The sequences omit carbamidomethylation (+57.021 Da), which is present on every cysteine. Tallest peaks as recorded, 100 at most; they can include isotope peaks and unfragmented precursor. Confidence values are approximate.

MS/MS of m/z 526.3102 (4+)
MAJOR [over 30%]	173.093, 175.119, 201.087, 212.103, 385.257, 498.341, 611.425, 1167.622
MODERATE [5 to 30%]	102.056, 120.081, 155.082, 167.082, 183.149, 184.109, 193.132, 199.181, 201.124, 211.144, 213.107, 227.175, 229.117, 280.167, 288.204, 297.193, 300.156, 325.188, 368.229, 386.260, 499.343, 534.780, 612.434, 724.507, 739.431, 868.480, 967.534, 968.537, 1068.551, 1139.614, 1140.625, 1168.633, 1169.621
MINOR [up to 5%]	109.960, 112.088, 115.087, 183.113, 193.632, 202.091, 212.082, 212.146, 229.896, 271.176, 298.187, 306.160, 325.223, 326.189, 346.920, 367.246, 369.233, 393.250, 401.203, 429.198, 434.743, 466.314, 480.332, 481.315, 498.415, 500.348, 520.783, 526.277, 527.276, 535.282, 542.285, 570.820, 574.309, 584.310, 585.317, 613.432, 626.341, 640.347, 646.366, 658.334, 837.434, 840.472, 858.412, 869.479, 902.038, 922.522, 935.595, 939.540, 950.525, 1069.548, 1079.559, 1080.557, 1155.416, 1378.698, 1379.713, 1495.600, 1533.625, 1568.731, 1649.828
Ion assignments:
* 102.056 = imm(E)
* 112.088 = imm(R-NH3)
* 173.093 = a2
* 175.119 = y1
* 183.149 = PL-CO internal
* 184.109 = PN-CO internal
* 193.132 = y3^2
* 193.632 = y3^2 iso1
* 199.181 = II-CO internal
* 201.087 = b2
* 201.124 = EV-CO internal
* 202.091 = b2 iso1
* 211.144 = PL internal
* 212.103 = PN internal
* 212.146 = PL internal iso1
* 213.107 = PN internal iso1
* 227.175 = II internal
* 229.117 = EV internal
* 271.176 = y2-NH3
* 288.204 = y2
* 300.156 = b3
* 325.188 = PNI internal
* 326.189 = PNI internal iso1
* 367.246 = y3-H2O
* 368.229 = y3-NH3
* 369.233 = y3-NH3 iso1
* 385.257 = y3
* 386.260 = y3 iso1
* 401.203 = a4
* 429.198 = b4
* 466.314 = RPLV internal
* 480.332 = y4-H2O
* 481.315 = y4-NH3
* 498.341 = y4
* 499.343 = y4 iso1
* 500.348 = y4 iso2
* 527.276 = LCRP internal
* 534.780 = b9^2
* 535.282 = b9^2 iso1
* 542.285 = b5
* 584.310 = b10^2
* 611.425 = y5
* 724.507 = y6
* 858.412 = b7
* 902.038 = y15^2
* 1068.551 = b9
* 1069.548 = b9 iso1
* 1167.622 = b10
* 1168.633 = b10 iso1
Shortlist:
#1 AEVELCRPLVPNIIIPIR [confident]
Elemental formula: C95H164N26O25S
Theoretical neutral mass: 2101.2082 Da
Error: +1.7 ppm
Bond coverage: 13 of 17
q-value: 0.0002
Protein match: Alpha-2-macroglobulin (LOC106580921, A0A1S3NRT6)
Location: 261-278
Precursor neutral mass: 2101.212 Da
Order not fixed by the main ion series: A1-E2, C6-R7, P8-L9, P11-N12

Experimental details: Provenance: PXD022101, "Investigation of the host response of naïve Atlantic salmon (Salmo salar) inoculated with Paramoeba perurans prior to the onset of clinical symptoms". In terms of species, the sample is from Salmo salar. Conditions of this sample: material: blood serum. Peptides were generated by digestion with trypsin. Instrument and fragmentation method: Q Exactive, HCD.